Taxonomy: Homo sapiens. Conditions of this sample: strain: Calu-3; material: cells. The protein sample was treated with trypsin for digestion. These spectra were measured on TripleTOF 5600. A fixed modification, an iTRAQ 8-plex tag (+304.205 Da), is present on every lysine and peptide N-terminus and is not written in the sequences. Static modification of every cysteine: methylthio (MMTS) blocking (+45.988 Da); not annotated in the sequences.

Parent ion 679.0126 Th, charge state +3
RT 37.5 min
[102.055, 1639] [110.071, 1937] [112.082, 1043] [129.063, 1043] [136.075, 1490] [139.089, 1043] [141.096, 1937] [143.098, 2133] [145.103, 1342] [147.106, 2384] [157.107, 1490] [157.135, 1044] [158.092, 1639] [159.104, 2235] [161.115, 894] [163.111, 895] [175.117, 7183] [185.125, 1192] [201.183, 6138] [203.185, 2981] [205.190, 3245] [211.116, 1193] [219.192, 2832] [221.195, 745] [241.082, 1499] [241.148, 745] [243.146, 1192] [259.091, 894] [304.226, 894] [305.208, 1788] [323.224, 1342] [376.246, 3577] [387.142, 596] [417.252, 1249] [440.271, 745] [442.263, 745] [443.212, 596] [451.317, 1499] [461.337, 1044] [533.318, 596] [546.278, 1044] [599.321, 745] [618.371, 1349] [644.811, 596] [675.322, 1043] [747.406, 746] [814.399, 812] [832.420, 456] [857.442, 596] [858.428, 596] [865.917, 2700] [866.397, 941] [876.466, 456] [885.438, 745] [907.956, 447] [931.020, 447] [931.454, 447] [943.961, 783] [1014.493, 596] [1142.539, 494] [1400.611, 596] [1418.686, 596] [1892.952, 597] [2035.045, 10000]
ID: ALEEEQEAREELER
ID confidence: very strong
Modified residues: only the fixed ones; Molecular formula: C77[13C]7H139N24[15N]O33; Explained intensity: 30%; Cleavages seen: 8 of 13; Neutral mass: 2034.016 Da; Residues the ladder does not order: L2-E3, Q6-R9, L12-E13
Fragment assignments:
[102.055, 1639] [immonium E] [110.071, 1937] [unknown] [112.082, 1043] [unknown] [129.063, 1043] [unknown] [136.075, 1490] [unknown] [139.089, 1043] [unknown] [141.096, 1937] [unknown] [143.098, 2133] [unknown] [145.103, 1342] [unknown] [147.106, 2384] [unknown] [157.107, 1490] [y1-H2O] [157.135, 1044] [unknown] [158.092, 1639] [y1-NH3] [159.104, 2235] [unknown] [161.115, 894] [unknown] [163.111, 895] [unknown] [175.117, 7183] [y1] [185.125, 1192] [unknown] [201.183, 6138] [unknown] [203.185, 2981] [unknown] [205.190, 3245] [unknown] [211.116, 1193] [unknown] [219.192, 2832] [unknown] [221.195, 745] [unknown] [241.082, 1499] [unknown] [241.148, 745] [unknown] [243.146, 1192] [unknown] [259.091, 894] [unknown] [304.226, 894] [unknown] [305.208, 1788] [cleaved tag] [323.224, 1342] [unknown] [376.246, 3577] [b1] [387.142, 596] [unknown] [417.252, 1249] [y3] [440.271, 745] [unknown] [442.263, 745] [unknown] [443.212, 596] [unknown] [451.317, 1499] [unknown] [461.337, 1044] [a2] [533.318, 596] [unknown] [546.278, 1044] [y4] [599.321, 745] [unknown] [618.371, 1349] [b3] [644.811, 596] [y10++] [675.322, 1043] [y5] [747.406, 746] [b4] [814.399, 812] [y6-NH3] [832.420, 456] [unknown] [857.442, 596] [b12-H2O++] [858.428, 596] [b5-H2O] [865.917, 2700] [unknown] [866.397, 941] [unknown] [876.466, 456] [b5] [885.438, 745] [y7-NH3] [907.956, 447] [unknown] [931.020, 447] [unknown] [931.454, 447] [unknown] [943.961, 783] [unknown] [1014.493, 596] [y8-NH3] [1142.539, 494] [y9-NH3] [1400.611, 596] [y11-NH3] [1418.686, 596] [unknown] [1892.952, 597] [unknown] [2035.045, 10000] [unknown]